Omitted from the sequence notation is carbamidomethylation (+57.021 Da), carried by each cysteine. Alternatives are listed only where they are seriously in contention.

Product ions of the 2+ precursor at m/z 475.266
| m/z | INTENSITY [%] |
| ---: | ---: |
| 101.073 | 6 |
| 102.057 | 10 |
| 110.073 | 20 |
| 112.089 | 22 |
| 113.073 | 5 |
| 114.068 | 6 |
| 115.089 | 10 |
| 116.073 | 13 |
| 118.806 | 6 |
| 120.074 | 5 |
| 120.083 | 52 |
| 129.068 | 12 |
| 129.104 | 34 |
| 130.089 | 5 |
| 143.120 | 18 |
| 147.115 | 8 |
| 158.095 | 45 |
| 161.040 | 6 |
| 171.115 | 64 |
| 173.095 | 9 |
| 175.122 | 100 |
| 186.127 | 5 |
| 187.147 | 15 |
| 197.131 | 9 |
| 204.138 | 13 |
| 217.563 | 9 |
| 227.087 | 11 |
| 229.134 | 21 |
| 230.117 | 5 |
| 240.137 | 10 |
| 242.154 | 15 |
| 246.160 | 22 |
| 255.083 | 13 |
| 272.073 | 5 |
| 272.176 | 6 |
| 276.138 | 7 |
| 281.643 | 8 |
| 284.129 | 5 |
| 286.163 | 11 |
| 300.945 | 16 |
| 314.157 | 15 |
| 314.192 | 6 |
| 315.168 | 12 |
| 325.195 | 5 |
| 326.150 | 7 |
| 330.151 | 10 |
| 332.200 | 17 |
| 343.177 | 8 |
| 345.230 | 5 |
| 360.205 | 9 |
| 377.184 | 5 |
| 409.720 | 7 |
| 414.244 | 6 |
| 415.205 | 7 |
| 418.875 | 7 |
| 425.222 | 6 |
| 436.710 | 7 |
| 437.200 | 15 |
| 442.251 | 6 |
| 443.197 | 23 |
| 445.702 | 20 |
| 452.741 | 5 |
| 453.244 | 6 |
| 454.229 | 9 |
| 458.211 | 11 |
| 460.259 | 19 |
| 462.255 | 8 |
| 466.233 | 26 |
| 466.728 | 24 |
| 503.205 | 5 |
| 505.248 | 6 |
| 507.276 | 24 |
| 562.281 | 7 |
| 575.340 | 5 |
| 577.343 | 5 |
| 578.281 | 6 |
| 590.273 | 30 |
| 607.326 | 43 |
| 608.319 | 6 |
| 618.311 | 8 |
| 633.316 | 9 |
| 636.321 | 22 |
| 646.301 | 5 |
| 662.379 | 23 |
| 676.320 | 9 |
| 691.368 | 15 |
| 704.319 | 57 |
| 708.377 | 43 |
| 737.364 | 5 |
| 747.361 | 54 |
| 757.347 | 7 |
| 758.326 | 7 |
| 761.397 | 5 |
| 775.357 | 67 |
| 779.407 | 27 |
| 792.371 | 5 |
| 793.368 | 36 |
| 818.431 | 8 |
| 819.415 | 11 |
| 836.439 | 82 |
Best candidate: LGATFQQGK
How sure: 99%
Mods: none | Formula: C42H68N12O13 | Calculated mass: 948.5029 Da | Share of listed intensity explained: 30% | Cleavages seen: 8 of 8 | Observed mass: 948.517 Da | Order not shown by the fragments: none
Matched peaks:
- y_1, 147.115
- y_2, 204.138
- y_3, 332.200
- y_4, 460.259
- y_5, 607.326
- y_6, 708.377
- y_8, 836.439
- b_2, 171.115
- b_3, 242.154
- y_1-H2O, 129.104
- y_1-NH3, 130.089
- y_2-H2O, 186.127
- y_3-NH3, 315.168
- y_4-H2O, 442.251
- y_8-H2O, 818.431
- y_8-NH3, 819.415
- y_8-H2O^2, 409.720
- b_4-H2O, 325.195
- a_2, 143.120
- int(GAT), 230.117
- int(TFQQ), 505.248
- immonium Q, 101.073
- immonium F, 120.083

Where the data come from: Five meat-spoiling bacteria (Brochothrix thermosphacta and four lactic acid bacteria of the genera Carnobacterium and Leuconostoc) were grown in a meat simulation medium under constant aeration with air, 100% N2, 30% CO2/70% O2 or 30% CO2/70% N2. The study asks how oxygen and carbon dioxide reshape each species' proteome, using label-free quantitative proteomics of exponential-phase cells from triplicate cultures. Sample details: material: bacterial cells; medium: meat simulation medium; time: exponential growth phase. For digestion, trypsin was used. Note that the data were acquired on Q Exactive HF-X with HCD fragmentation.